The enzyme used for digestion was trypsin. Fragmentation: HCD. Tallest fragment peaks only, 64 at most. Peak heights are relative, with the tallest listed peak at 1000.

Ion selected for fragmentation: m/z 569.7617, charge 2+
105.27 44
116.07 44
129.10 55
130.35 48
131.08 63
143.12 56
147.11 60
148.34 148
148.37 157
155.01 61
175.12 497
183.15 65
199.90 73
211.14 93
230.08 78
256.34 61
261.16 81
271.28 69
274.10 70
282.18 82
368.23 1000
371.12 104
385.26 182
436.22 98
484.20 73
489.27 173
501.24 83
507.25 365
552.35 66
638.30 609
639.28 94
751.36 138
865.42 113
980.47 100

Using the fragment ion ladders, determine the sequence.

A precursor at m/z 569.7617 with charge 2+ means a neutral mass of 1137.509 Da.

y fragments, read from the C-terminus, starting with one water and one proton (19.018):
y1 175.12: +156.10 = R
y 436.22: +261.10 = a gap (could be F + N, in either order)
y 507.25: +71.03 = A
y 638.30: +131.05 = M
y 751.36: +113.06 = L/I
From the last y ion up to MH+: 387.16 = a gap, left open

Start at 1.007 (a proton) and follow the b series from the N-terminus:
b 274.10: +273.09 = a gap (could be S + W, in either order)
b 501.24: +227.14 = a gap (could be A + R, or L/I + N, or Q + V, in either order)

b 274.10 plus y 751.36 differs from the neutral mass plus two protons by 114.06 = N

These steps get as far as [273.09 Da]NLMA[261.10 Da]R, leaving the gaps open. L = Leu or Ile.

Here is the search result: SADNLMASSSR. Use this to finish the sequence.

273.09 = SAD (calculated 273.096)
261.10 = SSS (calculated 261.096)
The whole peptide comes to 1137.508 Da, against 1137.509 measured.

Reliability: very high
Annotated peaks: 175.12 y1, 436.22 y4, 507.25 y5, 638.30 y6, 751.36 y7, 865.42 y8, 274.10 b3, 501.24 b5, 371.12 b4-NH3, 484.20 b5-NH3, 131.08 a2, 230.08 DN internal